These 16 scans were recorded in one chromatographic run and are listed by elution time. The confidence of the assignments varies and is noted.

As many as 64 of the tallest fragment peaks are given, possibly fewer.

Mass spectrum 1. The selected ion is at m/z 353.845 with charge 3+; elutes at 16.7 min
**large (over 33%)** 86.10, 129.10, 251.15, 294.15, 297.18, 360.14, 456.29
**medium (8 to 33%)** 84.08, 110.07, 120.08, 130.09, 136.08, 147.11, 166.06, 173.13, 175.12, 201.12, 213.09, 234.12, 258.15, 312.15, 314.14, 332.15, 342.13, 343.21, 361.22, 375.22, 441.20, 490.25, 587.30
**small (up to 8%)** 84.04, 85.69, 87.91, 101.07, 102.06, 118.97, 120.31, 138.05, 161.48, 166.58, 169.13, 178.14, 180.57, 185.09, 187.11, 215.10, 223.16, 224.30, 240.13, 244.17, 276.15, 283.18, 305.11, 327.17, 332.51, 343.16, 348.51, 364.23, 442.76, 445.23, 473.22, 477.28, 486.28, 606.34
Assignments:
84.04,Imm-E-H2O
84.08,Imm-K-NH3
86.10,Imm-L/I
102.06,Imm-E
110.07,Imm-H
129.10,y1-H2O
130.09,y1-NH3
147.11,y1
166.06,b1
180.57,b3^2
185.09,internal-PD-CO
187.11,internal-DV-CO
213.09,internal-PD
215.10,internal-DV
223.16,internal-HI-CO
251.15,internal-HI
258.15,y2-H2O
276.15,y2
294.15,y5^2
312.15,internal-PDV
332.15,a3
342.13,b3-H2O
360.14,b3
375.22,y3
441.20,internal-PDVE
445.23,a4
473.22,b4
490.25,y4
587.30,y5
Call: [Formyl]-HGHIPDVEK (prob. 75%)

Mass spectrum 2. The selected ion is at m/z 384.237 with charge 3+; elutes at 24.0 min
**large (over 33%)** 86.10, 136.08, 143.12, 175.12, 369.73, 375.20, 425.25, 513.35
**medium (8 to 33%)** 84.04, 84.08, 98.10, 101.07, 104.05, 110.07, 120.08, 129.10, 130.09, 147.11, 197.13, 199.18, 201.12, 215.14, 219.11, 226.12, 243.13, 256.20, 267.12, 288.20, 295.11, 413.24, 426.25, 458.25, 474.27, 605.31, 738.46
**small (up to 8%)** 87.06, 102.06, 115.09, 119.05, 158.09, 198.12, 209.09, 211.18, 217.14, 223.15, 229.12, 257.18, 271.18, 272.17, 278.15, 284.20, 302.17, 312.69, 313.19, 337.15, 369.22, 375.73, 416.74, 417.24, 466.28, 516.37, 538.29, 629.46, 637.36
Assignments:
84.04,Imm-E-H2O
84.08,Imm-K-NH3
86.10,Imm-L/I
101.07,Imm-Q
102.06,Imm-E
143.12,a1
158.09,y1-NH3
175.12,y1
256.20,a2
257.18,y4^2
284.20,b2
312.69,y5-NH3^2
369.73,y6^2
413.24,b3
425.25,y7-H2O^2
513.35,y4
738.46,y6
Call: [Carbamidomethyl]-LLEPQPLKR (prob. 30%)

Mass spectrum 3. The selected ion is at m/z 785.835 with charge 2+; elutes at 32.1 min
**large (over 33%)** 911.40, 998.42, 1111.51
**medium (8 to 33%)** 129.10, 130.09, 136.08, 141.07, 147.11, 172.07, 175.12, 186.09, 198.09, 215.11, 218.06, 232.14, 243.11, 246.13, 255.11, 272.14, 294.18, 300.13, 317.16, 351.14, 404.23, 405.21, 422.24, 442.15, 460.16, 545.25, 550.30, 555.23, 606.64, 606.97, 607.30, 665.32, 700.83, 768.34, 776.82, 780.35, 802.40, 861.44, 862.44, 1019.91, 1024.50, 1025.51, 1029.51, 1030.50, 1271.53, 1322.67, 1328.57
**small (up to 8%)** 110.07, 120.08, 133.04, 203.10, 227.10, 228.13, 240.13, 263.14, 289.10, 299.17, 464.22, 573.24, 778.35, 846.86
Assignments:
120.08,Imm-F
129.10,y1-H2O
130.09,y1-NH3
133.04,Imm-C(cam)
147.11,y1
172.07,b3
186.09,internal-GGA
215.11,a4
218.06,internal-GC[Carbamidomethyl]
243.11,b4
272.14,a5
289.10,internal-AGC[Carbamidomethyl]
294.18,y2
300.13,b5
404.23,y3-H2O
405.21,y3-NH3
422.24,y3
442.15,b6-H2O
460.16,b6
545.25,a7
550.30,y5
555.23,b7-H2O
573.24,b7
665.32,y6
776.82,prec-H2O^2
780.35,y7
911.40,y8
998.42,y9
1111.51,y10
1271.53,y11
1328.57,y12
Call: GGGAGC[Carbamidomethyl]LSMDDGAQFK (prob. 99%)
Elemental formula: C63H99N19O24S2 | Order not fixed by the main ion series: G12-A13

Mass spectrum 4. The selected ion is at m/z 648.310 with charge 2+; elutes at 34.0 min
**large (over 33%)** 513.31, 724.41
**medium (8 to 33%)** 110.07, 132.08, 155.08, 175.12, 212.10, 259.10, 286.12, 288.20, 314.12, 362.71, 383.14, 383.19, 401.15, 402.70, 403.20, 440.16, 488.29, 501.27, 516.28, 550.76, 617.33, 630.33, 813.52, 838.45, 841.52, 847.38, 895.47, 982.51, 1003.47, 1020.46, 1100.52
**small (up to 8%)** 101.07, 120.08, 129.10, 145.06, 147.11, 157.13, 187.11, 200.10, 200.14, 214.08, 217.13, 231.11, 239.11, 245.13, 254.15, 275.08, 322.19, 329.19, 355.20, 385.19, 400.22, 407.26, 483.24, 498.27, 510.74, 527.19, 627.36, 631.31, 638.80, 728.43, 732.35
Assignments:
101.07,Imm-Q
145.06,internal-SG
175.12,y1
187.11,internal-VS
212.10,internal-NP
259.10,internal-SGN
286.12,a3
288.20,y2
314.12,b3
362.71,y6^2
383.14,b4-H2O
401.15,b4
440.16,b5-H2O
483.24,y9-NH3^2
513.31,y4
627.36,y5
724.41,y6
838.45,y7
895.47,y8
982.51,y9
Call: C[Pyro-carbamidomethyl]AVSGNPNPQIR (prob. 70%)

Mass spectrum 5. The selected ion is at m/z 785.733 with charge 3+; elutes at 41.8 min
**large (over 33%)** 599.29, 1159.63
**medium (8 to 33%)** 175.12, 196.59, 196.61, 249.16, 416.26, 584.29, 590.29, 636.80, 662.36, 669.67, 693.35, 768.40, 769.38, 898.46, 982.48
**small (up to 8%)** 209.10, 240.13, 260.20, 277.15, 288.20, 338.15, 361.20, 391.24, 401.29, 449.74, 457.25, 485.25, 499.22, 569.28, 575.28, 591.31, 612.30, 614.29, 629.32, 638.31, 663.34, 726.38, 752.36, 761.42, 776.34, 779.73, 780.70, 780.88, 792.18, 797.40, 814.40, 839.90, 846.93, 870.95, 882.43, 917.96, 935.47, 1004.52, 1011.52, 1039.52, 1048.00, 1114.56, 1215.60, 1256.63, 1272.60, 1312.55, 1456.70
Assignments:
209.10,internal-AH
249.16,a2
260.20,y2
277.15,b2
338.15,internal-AHE
391.24,y3
449.74,y8^2
457.25,a4
485.25,b4
591.31,y5
599.29,y11-H2O^2
612.30,b11-NH3^2
614.29,b5
662.36,y6
669.67,y18^3
693.35,y19^3
761.42,y7
779.73,prec-NH3^3
797.40,b14^2
814.40,y15^2
846.93,b15^2
870.95,y16^2
882.43,b16^2
917.96,b17^2
935.47,y17^2
982.48,b18^2
1011.52,b9
1039.52,y19^2
1048.00,b19^2
1114.56,y10
1215.60,y11
1456.70,b13
Call: YIAHEIGNLQTSEHVAAEMIK as its M+1 isotope (prob. 99%)
Elemental formula: C103H164N28O33S | Order not fixed by the main ion series: Y1-I2, G7-L9, S12-E13, I20-K21

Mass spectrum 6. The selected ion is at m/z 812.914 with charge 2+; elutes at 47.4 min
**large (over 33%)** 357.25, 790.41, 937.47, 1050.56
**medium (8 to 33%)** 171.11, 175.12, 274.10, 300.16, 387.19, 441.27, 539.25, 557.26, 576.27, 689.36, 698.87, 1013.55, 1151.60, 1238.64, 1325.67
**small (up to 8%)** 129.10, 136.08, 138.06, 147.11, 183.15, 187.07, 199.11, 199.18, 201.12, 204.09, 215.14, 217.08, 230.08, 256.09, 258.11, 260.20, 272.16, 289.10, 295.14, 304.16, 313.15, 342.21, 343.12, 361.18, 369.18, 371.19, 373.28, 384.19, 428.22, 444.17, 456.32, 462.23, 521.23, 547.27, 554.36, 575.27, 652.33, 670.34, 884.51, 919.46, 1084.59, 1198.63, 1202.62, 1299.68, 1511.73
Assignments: no ion series assigned
Call: no peptide assigned

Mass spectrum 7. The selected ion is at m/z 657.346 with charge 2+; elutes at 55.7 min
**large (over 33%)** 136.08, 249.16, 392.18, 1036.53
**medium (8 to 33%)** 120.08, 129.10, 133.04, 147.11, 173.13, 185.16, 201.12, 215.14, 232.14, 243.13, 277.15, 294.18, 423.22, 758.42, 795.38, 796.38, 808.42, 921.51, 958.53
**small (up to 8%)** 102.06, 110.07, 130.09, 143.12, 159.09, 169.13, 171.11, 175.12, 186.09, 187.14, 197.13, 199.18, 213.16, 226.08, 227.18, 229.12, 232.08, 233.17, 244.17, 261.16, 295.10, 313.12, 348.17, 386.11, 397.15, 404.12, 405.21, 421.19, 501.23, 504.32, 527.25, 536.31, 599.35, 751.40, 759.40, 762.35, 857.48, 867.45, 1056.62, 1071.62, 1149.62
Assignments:
102.06,Imm-E
120.08,Imm-F
129.10,y1-H2O
130.09,y1-NH3
136.08,Imm-Y
143.12,internal-IG-CO
147.11,y1
171.11,internal-IG
187.14,internal-TI-CO
197.13,internal-TI-H2O
201.12,internal-LD-CO
215.14,internal-TI
229.12,internal-LD
243.13,internal-IE
249.16,a2
277.15,b2
294.18,y2
392.18,b3
405.21,y3-H2O
423.22,y3
536.31,y4
751.40,y6
808.42,y7
921.51,y8
1036.53,y9
1149.62,y10
Call: YLDIGNTIEFK as its M+1 isotope (prob. 99%)
Elemental formula: C61H93N13O19 | Order not fixed by the main ion series: N6-T7

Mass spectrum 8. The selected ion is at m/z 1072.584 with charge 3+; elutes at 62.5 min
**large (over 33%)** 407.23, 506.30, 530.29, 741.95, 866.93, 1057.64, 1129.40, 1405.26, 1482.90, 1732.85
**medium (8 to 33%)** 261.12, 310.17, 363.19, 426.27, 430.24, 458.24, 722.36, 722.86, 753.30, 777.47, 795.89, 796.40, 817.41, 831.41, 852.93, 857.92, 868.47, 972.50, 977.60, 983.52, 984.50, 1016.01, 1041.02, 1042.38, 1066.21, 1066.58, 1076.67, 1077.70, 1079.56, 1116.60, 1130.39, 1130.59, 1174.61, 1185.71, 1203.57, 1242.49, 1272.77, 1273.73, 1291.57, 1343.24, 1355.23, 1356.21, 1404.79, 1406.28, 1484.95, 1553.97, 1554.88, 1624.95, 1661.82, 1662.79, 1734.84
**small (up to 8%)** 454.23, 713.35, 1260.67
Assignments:
261.12,internal-PY
310.17,y2
407.23,y3
426.27,internal-PISK
454.23,internal-PQID
506.30,y4
530.29,b5
713.35,b13-H2O^2
722.36,b13^2
722.86,b13^2 iso1
741.95,y13^2
777.47,y14^2
795.89,b14^2
831.41,b15^2
857.92,b16-H2O^2
866.93,b16^2
983.52,b9
1057.64,y9
1066.58,prec-NH3^3
1079.56,b20^2
1116.60,y20^2
1130.59,b10
1185.71,y10
1272.77,y11
1343.24,y24^2
1355.23,b25^2
1404.79,b26^2
1482.90,y13
1624.95,y15
1661.82,b15
1732.85,b16
Call: KGESKPQIDFPSEFAAPISKPIILDVPYK as its M+1 isotope (prob. 90%)
Elemental formula: C151H236N34O43 | Order not fixed by the main ion series: K1-K5, P6-D9, P11-E13, P17-I18, P21-D25, Y28-K29

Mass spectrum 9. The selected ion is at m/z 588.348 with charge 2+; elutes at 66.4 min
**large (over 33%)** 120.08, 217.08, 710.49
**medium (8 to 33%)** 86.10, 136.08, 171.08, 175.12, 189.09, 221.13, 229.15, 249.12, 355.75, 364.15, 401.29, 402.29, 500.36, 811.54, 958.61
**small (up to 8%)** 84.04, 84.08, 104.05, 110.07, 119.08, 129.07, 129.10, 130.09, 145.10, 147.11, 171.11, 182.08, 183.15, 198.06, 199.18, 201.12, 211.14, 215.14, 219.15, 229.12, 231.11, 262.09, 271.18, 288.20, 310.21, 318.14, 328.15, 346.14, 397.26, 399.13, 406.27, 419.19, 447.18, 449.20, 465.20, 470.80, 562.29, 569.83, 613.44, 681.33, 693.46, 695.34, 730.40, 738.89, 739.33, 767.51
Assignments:
86.10,Imm-L/I
120.08,Imm-F
175.12,y1
183.15,internal-PI-CO
189.09,a2
211.14,internal-PI
217.08,b2
221.13,internal-FT-CO
231.11,internal-FT-H2O
249.12,internal-FT
271.18,y2-NH3
288.20,y2
310.21,internal-PIV
346.14,b3-H2O
355.75,y6^2
364.15,b3
401.29,y3
406.27,y7^2
447.18,b4-H2O
465.20,b4
470.80,y8-H2O^2
500.36,y4
613.44,y5
693.46,y6-NH3
710.49,y6
811.54,y7
958.61,y8
Call: TDFTPIVLLR as its M+1 isotope (prob. 99%)
Elemental formula: C55H91N13O15 | Order not fixed by the main ion series: T1-D2

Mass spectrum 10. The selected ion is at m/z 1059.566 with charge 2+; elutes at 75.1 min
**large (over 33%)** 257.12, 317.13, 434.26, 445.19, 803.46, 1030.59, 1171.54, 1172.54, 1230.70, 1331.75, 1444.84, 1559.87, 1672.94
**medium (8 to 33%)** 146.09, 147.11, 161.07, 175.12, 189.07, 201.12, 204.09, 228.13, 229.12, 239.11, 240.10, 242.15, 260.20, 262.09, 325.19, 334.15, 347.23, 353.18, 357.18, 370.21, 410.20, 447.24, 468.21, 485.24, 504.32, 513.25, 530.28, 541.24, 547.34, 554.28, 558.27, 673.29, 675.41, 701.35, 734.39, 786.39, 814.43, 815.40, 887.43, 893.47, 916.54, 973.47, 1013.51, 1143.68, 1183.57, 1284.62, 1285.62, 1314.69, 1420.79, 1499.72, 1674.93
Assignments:
147.11,y1
161.07,a2
189.07,b2
201.12,internal-SL
228.13,internal-LN
229.12,internal-ID
242.15,internal-QI
257.12,internal-QQ
260.20,y2
317.13,b3
347.23,y3
357.18,internal-QID
370.21,internal-QQI
434.26,y4
445.19,b4
485.24,internal-QQID
530.28,a5
541.24,b5-NH3
547.34,y5
558.27,b5
673.29,b6
675.41,y6
803.46,y7
887.43,b8
916.54,y8
1030.59,y9
1143.68,y10
1183.57,b11-H2O
1230.70,y11
1314.69,b12
1331.75,y12
1444.84,y13
1559.87,y14
1672.94,y15
Call: GMQQIDLTSLNIQQLSSLK as its M+1 isotope (prob. 99%)
Elemental formula: C90H157N25O31S | Order not fixed by the main ion series: G1-M2

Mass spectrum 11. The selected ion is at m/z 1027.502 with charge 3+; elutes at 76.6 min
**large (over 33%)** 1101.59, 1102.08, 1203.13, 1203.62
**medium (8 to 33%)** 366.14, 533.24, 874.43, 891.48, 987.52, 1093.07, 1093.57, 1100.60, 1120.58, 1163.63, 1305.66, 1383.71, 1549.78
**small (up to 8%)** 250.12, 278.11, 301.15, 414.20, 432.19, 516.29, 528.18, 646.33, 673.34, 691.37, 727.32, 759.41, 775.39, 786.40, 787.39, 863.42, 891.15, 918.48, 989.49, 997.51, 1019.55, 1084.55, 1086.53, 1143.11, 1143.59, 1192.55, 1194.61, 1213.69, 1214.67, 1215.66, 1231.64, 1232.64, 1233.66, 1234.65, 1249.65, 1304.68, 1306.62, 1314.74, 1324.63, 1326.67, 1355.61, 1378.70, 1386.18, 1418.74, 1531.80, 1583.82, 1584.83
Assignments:
691.37,y6
786.40,b7
918.48,y8
997.51,y17^2
1019.55,y9
1086.53,b10
1120.58,y10
1215.66,y11-H2O
1233.66,y11
1304.68,y12
1418.74,y13
Call: QIMTAIQGQDPEWYNALTTNLSESQLK as its M+1 isotope (prob. 50%) / QIMTAIQ[Deamidated]GQDPEWYNALTTNLSESQLK (prob. 15%) / QIMTAIQGQ[Deamidated]DPEWYNALTTNLSESQLK (prob. 10%) / QIMTAIQGQDPEWYN[Deamidated]ALTTNLSESQLK (prob. 10%)
A deamidated peptide is hard to tell from a heavier isotope of the unmodified one.

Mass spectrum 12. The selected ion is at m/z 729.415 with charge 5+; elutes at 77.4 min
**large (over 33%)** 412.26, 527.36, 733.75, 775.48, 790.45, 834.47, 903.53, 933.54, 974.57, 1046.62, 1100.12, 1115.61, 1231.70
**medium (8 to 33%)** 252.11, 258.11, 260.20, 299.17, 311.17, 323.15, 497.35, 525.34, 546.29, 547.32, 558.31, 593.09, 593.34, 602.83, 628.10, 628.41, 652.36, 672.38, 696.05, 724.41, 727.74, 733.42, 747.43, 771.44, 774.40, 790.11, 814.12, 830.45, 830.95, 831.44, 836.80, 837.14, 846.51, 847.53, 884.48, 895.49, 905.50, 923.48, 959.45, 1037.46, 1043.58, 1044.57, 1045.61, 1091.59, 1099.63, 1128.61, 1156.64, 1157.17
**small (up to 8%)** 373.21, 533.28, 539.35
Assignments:
252.11,b2
260.20,y2
323.15,b3
527.36,y5
533.28,b5
546.29,b10^2
593.34,y13-H2O^2
602.83,b11^2
628.41,y6
652.36,b12^2
696.05,b19^3
733.75,b20^3
771.44,b21^3
774.40,b14^2
775.48,y7
790.45,b22^3
814.12,b23^3
830.95,b15^2
846.51,y8
903.53,y9
923.48,b8
974.57,y10
1043.58,b19^2
1045.61,y11
1091.59,b20-NH3^2
1099.63,y12-NH3
1100.12,b20^2
1128.61,b34^3
1156.64,b21^2
Call: NHAPIKDFPAIVN[Deamidated]EIKPSILIGASAAAGAFTPAVLK (prob. 85%) / NHAPIKDFPAIVNEIKPSILIGASAAAGAFTPAVLK as its M+1 isotope (prob. 10%)
A deamidated peptide is hard to tell from a heavier isotope of the unmodified one.
Elemental formula: C169H272N42O47 | Order not fixed by the main ion series: N1-H2, P4-I5, K6-F8, P9-A10, N13-E14, K16-I19, S24-A25, P32-V34, L35-K36

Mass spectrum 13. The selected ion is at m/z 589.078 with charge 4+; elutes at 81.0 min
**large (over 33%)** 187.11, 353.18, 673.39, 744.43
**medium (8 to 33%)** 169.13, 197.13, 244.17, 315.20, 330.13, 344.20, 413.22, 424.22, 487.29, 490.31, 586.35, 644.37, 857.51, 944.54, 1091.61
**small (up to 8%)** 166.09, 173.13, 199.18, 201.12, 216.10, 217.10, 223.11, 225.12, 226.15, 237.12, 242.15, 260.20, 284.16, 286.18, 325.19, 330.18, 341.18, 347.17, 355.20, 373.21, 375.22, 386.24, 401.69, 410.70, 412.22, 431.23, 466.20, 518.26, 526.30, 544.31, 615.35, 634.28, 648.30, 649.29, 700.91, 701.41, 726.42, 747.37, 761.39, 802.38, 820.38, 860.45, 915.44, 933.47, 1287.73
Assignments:
169.13,internal-PV-CO
173.13,internal-SI-CO
187.11,b2
197.13,internal-PV
201.12,internal-SI
216.10,internal-NT
226.15,y2-H2O
244.17,y2
286.18,b3
315.20,y3
341.18,internal-TAAP
344.20,internal-PVF
355.20,b4-H2O
373.21,b4
386.24,y4
431.23,internal-PVFS
466.20,internal-SYNT
487.29,y5
518.26,b5-H2O
544.31,internal-PVFSL
586.35,y6
615.35,internal-PVFSLA
644.37,y13^2
673.39,y7
700.91,y14^2
701.41,y14^2 iso1
726.42,y8-H2O
744.43,y8
820.38,b8-H2O
857.51,y9
933.47,b9-H2O
944.54,y10
1091.61,y11
1287.73,y13
Call: SVVSYNTSILPVFSLASVTAAPK as its M+2 isotope (prob. 99%)
Elemental formula: C108H175N25O33 | Order not fixed by the main ion series: S1-V2, Y5-I9, P11-V12, P22-K23

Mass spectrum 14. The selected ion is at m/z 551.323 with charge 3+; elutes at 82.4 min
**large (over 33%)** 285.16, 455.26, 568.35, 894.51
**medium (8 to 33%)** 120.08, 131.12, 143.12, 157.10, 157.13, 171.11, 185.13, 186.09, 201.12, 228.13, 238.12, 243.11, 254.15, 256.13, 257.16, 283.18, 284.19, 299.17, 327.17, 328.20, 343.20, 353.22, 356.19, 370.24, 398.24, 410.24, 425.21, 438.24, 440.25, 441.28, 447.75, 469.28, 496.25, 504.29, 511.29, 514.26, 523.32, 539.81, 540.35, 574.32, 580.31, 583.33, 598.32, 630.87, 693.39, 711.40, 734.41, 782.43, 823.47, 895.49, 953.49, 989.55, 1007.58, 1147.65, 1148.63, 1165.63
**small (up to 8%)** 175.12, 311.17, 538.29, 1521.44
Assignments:
157.10,b2
171.11,y2-H2O
186.09,internal-AGG
228.13,y3-H2O
238.12,internal-PSA-H2O
243.11,internal-AGGG
256.13,internal-PSA
257.16,a3
285.16,b3
327.17,internal-PSAA
343.20,internal-SAAI
356.19,internal-GQLG
370.24,a4
398.24,b4
438.24,b5-NH3
455.26,b5
511.29,internal-PSAAIA
540.35,a6
568.35,b6
574.32,y7
734.41,b8-H2O
823.47,b9
894.51,b10
1007.58,b11
1147.65,b13-H2O
1148.63,b13-NH3
Call: VGQLGIPSAAIASLAGGGL (prob. 90%)
Elemental formula: C73H126N20O23 | Order not fixed by the main ion series: V1-G2, P7-A9, S13-L19

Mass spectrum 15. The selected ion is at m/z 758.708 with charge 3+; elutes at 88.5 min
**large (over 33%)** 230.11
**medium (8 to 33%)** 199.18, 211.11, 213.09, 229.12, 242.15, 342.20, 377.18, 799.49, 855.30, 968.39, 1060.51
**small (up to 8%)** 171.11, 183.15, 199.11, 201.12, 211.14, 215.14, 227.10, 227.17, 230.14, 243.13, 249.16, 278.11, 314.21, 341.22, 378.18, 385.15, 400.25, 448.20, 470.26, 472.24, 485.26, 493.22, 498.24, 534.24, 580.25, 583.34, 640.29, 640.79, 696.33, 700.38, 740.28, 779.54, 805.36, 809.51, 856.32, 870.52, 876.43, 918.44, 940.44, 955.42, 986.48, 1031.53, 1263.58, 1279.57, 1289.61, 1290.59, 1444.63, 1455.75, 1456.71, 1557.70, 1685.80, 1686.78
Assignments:
215.14,a2
243.13,b2
385.15,b3-H2O
493.22,y4
498.24,b4-H2O
580.25,y5
640.29,y11^2
740.28,y6
855.30,y7
968.39,y8
1279.57,y11
Call: ELC[Carbamidomethyl]LIAFFPTLIDC[Carbamidomethyl]SASC[Carbamidomethyl]R as its M+1 isotope (prob. 90%)
Elemental formula: C99H157N25O30S3 | Order not fixed by the main ion series: E1-L2, C3-F8, P9-L11, A16-R19

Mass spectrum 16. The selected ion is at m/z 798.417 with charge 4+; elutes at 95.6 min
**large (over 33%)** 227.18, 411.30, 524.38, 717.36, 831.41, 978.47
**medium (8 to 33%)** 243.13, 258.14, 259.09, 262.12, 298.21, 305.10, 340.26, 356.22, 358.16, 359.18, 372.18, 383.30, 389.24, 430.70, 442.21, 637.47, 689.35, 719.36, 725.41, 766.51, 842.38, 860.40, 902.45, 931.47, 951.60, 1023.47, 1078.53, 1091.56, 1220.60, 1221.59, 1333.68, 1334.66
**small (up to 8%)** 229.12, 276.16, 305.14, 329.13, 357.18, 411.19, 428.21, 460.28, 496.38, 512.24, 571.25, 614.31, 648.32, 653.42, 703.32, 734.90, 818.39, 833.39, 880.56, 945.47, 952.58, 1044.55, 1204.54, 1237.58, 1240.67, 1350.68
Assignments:
227.18,b2
229.12,internal-VE
243.13,internal-IE
258.14,y2-H2O
259.09,internal-EE
262.12,internal-FN
276.16,y2
298.21,internal-ILA
329.13,internal-PC[Carbamidomethyl]A
340.26,b3
356.22,internal-IIE
357.18,internal-IEN
358.16,internal-VEE
359.18,y6^2
383.30,a4
389.24,y3
411.30,b4
428.21,internal-IENA
442.21,internal-PC[Carbamidomethyl]AL
460.28,y4
496.38,a5
524.38,b5
637.47,b6
717.36,y6
766.51,b7
831.41,y7
951.60,b9
978.47,y8
1091.56,y9
1220.60,y10
1333.68,y11
Call: IILAIIENAC[Carbamidomethyl]SSTVEEILELFNPC[Carbamidomethyl]ALEK as its M+1 isotope (prob. 99%)
Elemental formula: C141H233N33O46S2 | Order not fixed by the main ion series: N8-A9, C10-I17, P23-C24, E27-K28

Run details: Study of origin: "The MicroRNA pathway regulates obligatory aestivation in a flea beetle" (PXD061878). Sample from Psylliodes chrysocephalus. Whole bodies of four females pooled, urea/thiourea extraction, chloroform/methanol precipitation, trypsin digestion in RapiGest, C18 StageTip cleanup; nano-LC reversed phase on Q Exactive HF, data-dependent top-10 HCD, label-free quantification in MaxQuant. Experimental condition: material: whole body, adult females (pool of 4). The peptides result from digestion with trypsin. Fragmentation was carried out by HCD.